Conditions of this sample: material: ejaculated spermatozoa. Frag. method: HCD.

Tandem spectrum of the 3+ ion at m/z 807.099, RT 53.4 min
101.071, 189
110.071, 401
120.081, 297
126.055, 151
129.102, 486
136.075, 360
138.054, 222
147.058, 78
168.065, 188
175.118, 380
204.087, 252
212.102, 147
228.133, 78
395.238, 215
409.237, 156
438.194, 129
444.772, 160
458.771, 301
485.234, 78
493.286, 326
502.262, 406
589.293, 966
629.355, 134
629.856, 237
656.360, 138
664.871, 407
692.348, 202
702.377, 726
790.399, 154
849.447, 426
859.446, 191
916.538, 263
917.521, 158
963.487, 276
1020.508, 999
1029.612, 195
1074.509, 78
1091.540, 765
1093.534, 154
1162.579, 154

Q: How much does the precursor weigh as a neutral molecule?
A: 2418.275 Da [(m/z − 1.00728) × 3].

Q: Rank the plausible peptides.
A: KVAGHPNIVINNAAGNFISPTER
Estimated confidence: high, 99%
Next best: none

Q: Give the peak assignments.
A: 175.118 is y1, 502.262 is y4, 589.293 is y5, 702.377 is y6, 849.447 is y7, 963.487 is y8, 1020.508 is y9, 1091.540 is y10, 1162.579 is y11, 493.286 is b5, 409.237 is b8^2, 916.538 is b9, 458.771 is b9^2, 1029.612 is b10, 629.355 is b12^2, 664.871 is b13^2, 859.446 is b17^2, 485.234 is y4-NH3, 1074.509 is y10-NH3, 656.360 is b13-NH3^2, 212.102 is int(PN), 228.133 is int(NI), 110.071 is H immonium, 120.081 is F immonium

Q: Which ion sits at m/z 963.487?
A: The signal at m/z 963.487 corresponds to y8, namely the last 8 residues (NFISPTER), charge 1+.

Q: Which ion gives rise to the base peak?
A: m/z 1020.508 = y9; the last 9 residues (GNFISPTER), charge 1+.